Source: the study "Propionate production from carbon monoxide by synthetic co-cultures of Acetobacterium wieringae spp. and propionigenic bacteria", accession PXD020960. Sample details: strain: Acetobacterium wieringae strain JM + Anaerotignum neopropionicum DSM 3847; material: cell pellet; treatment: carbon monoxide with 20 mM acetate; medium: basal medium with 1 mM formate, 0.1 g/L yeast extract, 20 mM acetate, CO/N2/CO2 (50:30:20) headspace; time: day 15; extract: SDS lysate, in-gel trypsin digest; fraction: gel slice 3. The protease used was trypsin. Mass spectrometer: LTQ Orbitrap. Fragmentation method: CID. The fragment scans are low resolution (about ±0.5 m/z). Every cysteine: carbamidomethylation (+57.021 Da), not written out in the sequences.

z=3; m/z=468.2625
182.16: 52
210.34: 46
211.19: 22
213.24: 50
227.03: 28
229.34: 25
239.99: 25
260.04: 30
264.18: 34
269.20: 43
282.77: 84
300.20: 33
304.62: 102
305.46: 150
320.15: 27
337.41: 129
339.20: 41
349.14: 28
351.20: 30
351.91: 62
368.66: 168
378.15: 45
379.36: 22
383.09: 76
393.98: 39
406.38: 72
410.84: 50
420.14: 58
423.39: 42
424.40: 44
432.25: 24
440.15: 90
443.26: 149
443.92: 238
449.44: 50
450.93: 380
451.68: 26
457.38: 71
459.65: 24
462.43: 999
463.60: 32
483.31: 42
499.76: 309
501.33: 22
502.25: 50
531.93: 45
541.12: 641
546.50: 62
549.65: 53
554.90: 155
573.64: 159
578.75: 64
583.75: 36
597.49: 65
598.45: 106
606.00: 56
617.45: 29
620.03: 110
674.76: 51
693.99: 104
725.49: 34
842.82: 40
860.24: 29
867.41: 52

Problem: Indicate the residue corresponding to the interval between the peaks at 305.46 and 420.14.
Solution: The residue matching the gap of 114.68 is aspartate (D), residue mass 115.03.

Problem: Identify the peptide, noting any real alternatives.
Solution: QEFLRPLVDGTK [99%]

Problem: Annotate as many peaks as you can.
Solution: 305.46 y3, 420.14 y4, 462.43 prec-H2O+++, 499.76 y9++, 541.12 b9-H2O++, 573.64 y10++, 620.03 b11-H2O++

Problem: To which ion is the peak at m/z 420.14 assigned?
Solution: Peak m/z 420.14 -> y4: the last 4 residues (DGTK), charge 1+.

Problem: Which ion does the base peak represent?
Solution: m/z 462.43 is due to prec-H2O+++, that is, the whole peptide after loss of water.

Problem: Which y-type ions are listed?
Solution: y3, y4, y9 and y10.

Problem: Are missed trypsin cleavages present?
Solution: There are none.